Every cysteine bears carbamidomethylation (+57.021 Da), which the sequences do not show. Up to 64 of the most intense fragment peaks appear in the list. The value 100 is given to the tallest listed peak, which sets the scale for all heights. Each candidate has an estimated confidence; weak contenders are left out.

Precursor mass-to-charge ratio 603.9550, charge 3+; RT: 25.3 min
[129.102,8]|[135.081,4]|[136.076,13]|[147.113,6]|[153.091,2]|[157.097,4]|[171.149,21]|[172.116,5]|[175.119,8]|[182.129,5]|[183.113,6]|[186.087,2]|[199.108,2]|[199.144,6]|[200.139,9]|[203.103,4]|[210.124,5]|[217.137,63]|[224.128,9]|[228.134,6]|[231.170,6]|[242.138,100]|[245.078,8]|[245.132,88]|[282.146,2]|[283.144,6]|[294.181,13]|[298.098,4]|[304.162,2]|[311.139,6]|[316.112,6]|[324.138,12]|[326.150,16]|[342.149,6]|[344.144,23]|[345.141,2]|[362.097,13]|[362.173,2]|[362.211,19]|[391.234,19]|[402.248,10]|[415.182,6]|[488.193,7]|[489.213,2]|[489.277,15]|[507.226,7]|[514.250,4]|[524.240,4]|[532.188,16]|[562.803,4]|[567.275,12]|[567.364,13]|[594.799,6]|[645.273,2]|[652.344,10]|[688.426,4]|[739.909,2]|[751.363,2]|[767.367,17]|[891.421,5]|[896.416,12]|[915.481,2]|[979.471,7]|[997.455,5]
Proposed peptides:
  VVDEAPTTTEDYSGGLR [0.50]
  VVDEAPTTTEDYSGGIR [0.50]
Leucine and isoleucine cannot be told apart here.
Observed mass: 1808.843 Da
Ions assigned, taking the likeliest candidate:
175.119 y1
402.248 y4
489.277 y5
652.344 y6
767.367 y7
896.416 y8
997.455 y9
199.144 b2
514.250 b5
171.149 a2
136.076 imm(Y)

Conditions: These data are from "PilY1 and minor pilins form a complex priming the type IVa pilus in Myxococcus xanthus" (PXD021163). Biological source: Myxococcus xanthus DK 1622. Conditions of this sample: strain: DK1622 derivative. Digestion of the proteins employed trypsin. Mass spectrometer: Q Exactive.